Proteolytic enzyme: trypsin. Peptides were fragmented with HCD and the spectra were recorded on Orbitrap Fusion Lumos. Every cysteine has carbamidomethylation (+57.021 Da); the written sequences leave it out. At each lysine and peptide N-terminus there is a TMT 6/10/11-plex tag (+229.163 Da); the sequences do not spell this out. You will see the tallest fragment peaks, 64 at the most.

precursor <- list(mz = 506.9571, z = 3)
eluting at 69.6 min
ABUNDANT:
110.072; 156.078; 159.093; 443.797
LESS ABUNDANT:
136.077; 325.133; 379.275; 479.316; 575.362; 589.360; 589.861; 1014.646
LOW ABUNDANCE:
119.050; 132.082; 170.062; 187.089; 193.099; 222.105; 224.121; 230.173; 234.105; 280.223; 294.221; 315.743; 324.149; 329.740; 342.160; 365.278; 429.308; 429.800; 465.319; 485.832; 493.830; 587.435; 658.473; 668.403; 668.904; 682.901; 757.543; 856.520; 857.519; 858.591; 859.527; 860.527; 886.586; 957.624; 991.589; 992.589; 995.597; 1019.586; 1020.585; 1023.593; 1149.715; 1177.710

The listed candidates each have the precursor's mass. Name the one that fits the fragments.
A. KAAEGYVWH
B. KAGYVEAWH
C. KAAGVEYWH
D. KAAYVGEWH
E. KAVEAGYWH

The answer is E, KAVEAGYWH. Matched b and y ions by option: 8 for A, 8 for B, 9 for C, 8 for D and 15 for E.

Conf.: 99%
Peak assignments:
y1	156.078
y2	342.160
b1	587.435
b1^2	294.221
b2	658.473
b2^2	329.740
b3	757.543
b3^2	379.275
b4	886.586
b4^2	443.797
b5	957.624
b5^2	479.316
b6	1014.646
b7	1177.710
b7^2	589.360
y2-18	324.149
a4	858.591
a7	1149.715
H immonium	110.072
Y immonium	136.077
W immonium	159.093
cleaved tag	230.173
b7^2 isotope	589.861